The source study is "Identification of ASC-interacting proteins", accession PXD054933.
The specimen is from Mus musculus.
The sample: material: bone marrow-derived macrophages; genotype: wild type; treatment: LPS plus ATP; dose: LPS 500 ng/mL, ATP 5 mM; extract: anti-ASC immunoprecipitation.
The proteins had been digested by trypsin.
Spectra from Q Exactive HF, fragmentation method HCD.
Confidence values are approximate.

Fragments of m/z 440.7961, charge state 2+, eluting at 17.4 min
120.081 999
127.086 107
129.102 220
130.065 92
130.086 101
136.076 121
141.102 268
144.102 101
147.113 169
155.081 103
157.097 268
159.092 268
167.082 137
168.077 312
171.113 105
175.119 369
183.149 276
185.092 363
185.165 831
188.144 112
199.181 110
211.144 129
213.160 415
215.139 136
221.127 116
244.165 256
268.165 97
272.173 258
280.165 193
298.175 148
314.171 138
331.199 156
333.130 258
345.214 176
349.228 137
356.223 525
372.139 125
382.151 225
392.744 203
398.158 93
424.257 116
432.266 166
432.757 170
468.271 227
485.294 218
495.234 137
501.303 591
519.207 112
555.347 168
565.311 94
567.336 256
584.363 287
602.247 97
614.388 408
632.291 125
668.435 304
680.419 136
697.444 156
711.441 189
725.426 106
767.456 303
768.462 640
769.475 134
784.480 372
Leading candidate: LVILPPTK [95%]
Modifications: none; Elemental formula: C43H77N9O10; Mass error: -1.9 ppm; Intensity explained: 17%; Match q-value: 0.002; Organism: Mus musculus; Observed mass: 879.578 Da
Ions assigned:
120.081 999 ?
127.086 107 ?
129.102 220 y1-H2O
130.065 92 ?
130.086 101 y1-NH3
136.076 121 ?
141.102 268 ?
144.102 101 ?
147.113 169 y1
155.081 103 ?
157.097 268 ?
159.092 268 ?
167.082 137 ?
168.077 312 ?
171.113 105 ?
175.119 369 ?
183.149 276 ?
185.092 363 ?
185.165 831 a2
188.144 112 ?
199.181 110 ?
211.144 129 ?
213.160 415 b2
215.139 136 ?
221.127 116 ?
244.165 256 ?
268.165 97 ?
272.173 258 ?
280.165 193 ?
298.175 148 ?
314.171 138 ?
331.199 156 ?
333.130 258 ?
345.214 176 y3
349.228 137 ?
356.223 525 ?
372.139 125 ?
382.151 225 ?
392.744 203 ?
398.158 93 ?
424.257 116 y4-H2O
432.266 166 ?
432.757 170 ?
468.271 227 ?
485.294 218 ?
495.234 137 ?
501.303 591 ?
519.207 112 ?
555.347 168 y5
565.311 94 ?
567.336 256 ?
584.363 287 ?
602.247 97 ?
614.388 408 ?
632.291 125 ?
668.435 304 y6
680.419 136 ?
697.444 156 ?
711.441 189 ?
725.426 106 ?
767.456 303 ?
768.462 640 ?
769.475 134 ?
784.480 372 ?